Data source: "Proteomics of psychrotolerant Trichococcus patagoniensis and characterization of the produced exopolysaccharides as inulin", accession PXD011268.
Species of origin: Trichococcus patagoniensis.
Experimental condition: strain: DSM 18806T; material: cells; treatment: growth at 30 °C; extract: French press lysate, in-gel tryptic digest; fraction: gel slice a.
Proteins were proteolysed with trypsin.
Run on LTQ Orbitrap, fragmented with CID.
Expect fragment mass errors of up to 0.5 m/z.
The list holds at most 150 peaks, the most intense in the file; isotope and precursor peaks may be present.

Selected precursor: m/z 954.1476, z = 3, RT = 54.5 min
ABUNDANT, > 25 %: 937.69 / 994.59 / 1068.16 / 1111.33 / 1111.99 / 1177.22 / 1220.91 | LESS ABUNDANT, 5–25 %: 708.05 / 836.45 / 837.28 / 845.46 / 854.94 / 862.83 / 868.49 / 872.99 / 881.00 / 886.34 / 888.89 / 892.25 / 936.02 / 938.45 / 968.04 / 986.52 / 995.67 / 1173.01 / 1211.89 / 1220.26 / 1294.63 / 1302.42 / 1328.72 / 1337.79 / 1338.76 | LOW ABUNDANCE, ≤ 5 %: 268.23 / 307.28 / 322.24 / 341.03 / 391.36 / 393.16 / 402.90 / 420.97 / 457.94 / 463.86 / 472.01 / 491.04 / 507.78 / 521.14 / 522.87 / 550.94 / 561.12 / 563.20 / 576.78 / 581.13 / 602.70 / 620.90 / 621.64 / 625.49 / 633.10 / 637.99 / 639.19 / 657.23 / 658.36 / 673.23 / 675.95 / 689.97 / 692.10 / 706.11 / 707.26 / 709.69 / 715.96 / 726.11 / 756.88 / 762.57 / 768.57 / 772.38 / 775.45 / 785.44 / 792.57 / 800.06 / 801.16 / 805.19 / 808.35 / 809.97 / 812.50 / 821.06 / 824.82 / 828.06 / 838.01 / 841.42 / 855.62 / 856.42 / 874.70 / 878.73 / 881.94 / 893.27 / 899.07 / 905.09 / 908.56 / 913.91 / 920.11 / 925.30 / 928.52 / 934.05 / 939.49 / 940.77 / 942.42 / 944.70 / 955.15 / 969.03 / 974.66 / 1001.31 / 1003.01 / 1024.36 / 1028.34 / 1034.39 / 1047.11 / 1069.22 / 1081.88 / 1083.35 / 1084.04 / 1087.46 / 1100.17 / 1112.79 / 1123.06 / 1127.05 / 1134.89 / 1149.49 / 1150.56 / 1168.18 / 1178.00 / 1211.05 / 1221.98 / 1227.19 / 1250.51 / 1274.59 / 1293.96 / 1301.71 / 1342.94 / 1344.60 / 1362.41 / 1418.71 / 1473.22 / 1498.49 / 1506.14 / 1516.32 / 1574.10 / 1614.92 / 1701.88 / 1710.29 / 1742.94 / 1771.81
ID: SVAYSMSFLNPEATLVDEDINKAFAK
Probability correct: 0.90
Elemental formula: C128H198N30O42S
Theoretical neutral mass: 2859.4001 Da
Precursor error: +7.3 ppm
Share of listed intensity explained: 52%
Protein: Phenylalanine--tRNA ligase beta subunit (pheT, A0A2T5IKM8)
Taxon: Trichococcus patagoniensis
Order not shown by the fragments: S1-V2, P11-K26
What each peak is: 639.19 is b6; 845.46 is a8; 868.49 is y23^3; 881.00 is y16^2; 886.34 is y24-H2O^3; 892.25 is y24^3; 937.69 is y17^2; 986.52 is b9; 994.59 is y18^2; 1068.16 is y19^2; 1111.99 is y20^2; 1177.22 is y21^2; 1220.91 is y22^2; 1302.42 is y23^2; 1337.79 is y24^2